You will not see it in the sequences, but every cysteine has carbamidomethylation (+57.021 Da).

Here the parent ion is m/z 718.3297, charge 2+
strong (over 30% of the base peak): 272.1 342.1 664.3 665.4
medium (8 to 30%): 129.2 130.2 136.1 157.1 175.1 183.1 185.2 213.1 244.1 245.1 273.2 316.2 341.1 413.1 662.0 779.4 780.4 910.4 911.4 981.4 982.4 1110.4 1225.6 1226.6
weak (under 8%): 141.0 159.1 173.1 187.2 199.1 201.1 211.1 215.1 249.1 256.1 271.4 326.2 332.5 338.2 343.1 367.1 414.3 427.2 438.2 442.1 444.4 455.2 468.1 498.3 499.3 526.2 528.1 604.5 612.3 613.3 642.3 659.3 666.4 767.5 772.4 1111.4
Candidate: LPDEAMDPSAAYR
Estimated probability: 0.99
Mods: none; Theoretical neutral mass: 1434.6449 Da; Precursor error: -0.1 ppm; Explained intensity: 48%; Cleavages seen: 9 of 12; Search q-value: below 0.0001; Measured neutral mass: 1434.645 Da
Ions assigned: y1 = 175.1; y2 = 338.2; y6 = 664.3; y7 = 779.4; y8 = 910.4; y9 = 981.4; y10 = 1110.4; y11 = 1225.6; y12²⁺ = 662.0; b2 = 211.1; b3 = 326.2; b4 = 455.2; b5 = 526.2; b7 = 772.4; y1-H2O = 157.1; a2 = 183.1; a4 = 427.2; a5 = 498.3; imm. Y = 136.1; y6 iso1 = 665.4; y8 iso1 = 911.4; y9 iso1 = 982.4; y10 iso1 = 1111.4; y11 iso1 = 1226.6

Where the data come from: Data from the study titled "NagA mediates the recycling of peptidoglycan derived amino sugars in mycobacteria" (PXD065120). Taxon: Mycolicibacterium smegmatis. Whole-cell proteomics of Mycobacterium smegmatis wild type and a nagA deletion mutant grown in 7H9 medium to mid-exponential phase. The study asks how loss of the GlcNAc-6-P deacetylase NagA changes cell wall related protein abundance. Experimental condition: material: whole cells; medium: Middlebrook 7H9; time: mid-exponential phase (OD600 0.8); genotype: nagA deletion mutant. Digestion protease: trypsin. Spectrometer: Orbitrap Fusion. The fragment scans are low resolution (about ±0.5 m/z).